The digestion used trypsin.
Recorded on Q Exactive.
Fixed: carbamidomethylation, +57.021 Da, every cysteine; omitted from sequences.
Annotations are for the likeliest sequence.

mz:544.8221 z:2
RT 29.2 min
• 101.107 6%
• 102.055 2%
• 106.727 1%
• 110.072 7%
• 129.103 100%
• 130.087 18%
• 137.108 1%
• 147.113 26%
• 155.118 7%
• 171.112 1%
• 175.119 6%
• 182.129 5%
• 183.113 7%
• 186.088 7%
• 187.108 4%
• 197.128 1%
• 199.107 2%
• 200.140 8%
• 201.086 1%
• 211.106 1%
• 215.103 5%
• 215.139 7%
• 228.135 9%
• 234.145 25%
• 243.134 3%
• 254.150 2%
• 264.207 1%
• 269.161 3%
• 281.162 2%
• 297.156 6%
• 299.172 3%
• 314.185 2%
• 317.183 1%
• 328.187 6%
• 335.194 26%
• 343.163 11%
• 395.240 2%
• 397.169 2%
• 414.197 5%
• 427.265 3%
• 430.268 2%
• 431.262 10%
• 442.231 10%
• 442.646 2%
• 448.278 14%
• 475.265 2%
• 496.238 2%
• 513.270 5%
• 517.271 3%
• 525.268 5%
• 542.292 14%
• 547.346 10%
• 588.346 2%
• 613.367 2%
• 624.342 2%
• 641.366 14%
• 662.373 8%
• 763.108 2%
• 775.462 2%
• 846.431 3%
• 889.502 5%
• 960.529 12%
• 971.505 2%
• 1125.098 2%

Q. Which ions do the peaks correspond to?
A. {"147.113": "y(1) +K", "234.145": "y(2) +S", "335.194": "y(3) +T", "448.278": "y(4) +L", "547.346": "y(5) +V", "662.373": "y(6) +D", "775.462": "y(7) +L", "889.502": "y(8) +N", "960.529": "y(9) +A", "200.140": "b(2) +KA", "314.185": "b(3) +N", "427.265": "b(4) +L", "542.292": "b(5) +D", "641.366": "b(6) +V", "129.103": "y(1)-H2O", "130.087": "y(1)-NH3", "317.183": "y(3)-H2O", "430.268": "y(4)-H2O", "182.129": "b(2)-H2O", "183.113": "b(2)-NH3", "297.156": "b(3)-NH3", "525.268": "b(5)-NH3", "624.342": "b(6)-NH3", "101.107": "a(1)", "613.367": "a(6)", "186.088": "internal AN", "187.108": "internal DV-CO", "197.128": "internal LT-H2O", "215.103": "internal DV", "215.139": "internal LT", "228.135": "internal NL", "299.172": "internal ANL", "328.187": "internal LDV", "343.163": "internal NLD", "414.197": "internal ANLD", "442.231": "internal NLDV"}

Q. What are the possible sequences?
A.
1. KANLDVLTSK 99%